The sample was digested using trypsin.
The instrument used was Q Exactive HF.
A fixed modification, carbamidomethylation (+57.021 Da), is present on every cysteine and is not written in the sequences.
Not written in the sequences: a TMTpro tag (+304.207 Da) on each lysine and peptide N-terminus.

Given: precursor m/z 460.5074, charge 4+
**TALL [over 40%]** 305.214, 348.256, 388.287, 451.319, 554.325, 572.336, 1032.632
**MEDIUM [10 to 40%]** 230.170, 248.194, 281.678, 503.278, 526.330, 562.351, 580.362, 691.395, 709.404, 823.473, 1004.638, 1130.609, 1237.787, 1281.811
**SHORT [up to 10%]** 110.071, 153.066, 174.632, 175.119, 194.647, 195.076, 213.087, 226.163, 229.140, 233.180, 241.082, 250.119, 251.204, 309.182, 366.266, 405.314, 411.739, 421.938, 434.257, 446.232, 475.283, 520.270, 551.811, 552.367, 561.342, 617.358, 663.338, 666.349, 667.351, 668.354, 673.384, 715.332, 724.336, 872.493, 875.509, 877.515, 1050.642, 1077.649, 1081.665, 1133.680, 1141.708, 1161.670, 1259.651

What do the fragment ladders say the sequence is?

In neutral form, the 4+ precursor at m/z 460.5074 has a mass of 1838.000 Da.

For the y series, read from the C-terminus and start from water plus a proton (19.018):
y1 451.319: +432.301 = K(+304.21)
y2 580.362: +129.043 = E
y3 709.404: +129.042 = E
y4 1141.708: +432.304 = K(+304.21)
Interval from the last y ion to the full peptide (MH+): 697.30 = a gap (residues unknown)

b series, read from the N-terminus, beginning at a proton (1.007):
b1 434.257: +433.250 = E with the terminal +304.21
b? 1130.609: +696.352 = a gap (residues unknown)
b? 1259.651: +129.042 = E
Difference between MH+ less water and the last b ion: 561.35 = possibly E + K(+304.21)

Given the precursor mass, the b ion at 434.257 and the y ion at 1141.708 break bonds that are 264.05 apart: a gap (residues unknown)

From these steps alone: E[264.05]KEEK.

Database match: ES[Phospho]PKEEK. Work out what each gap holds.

S[Phospho]P accounts for the 264.05 gap (calc. 264.051).
Total: 1838.001 Da calculated, 1838.000 Da from the precursor.

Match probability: 0.99
Marked peaks: 451.319 [y1+], 226.163 [y1++], 580.362 [y2+], 709.404 [y3+], 1141.708 [y4+], 434.257 [b1+], 1130.609 [b4+], 1259.651 [b5+], 562.351 [y2-H2O+], 281.678 [y2-H2O++], 691.395 [y3-H2O+], 503.278 [b2-H3PO4+], 1032.632 [b4-H3PO4+], 1161.670 [b5-H3PO4+], 305.214 [intact tag]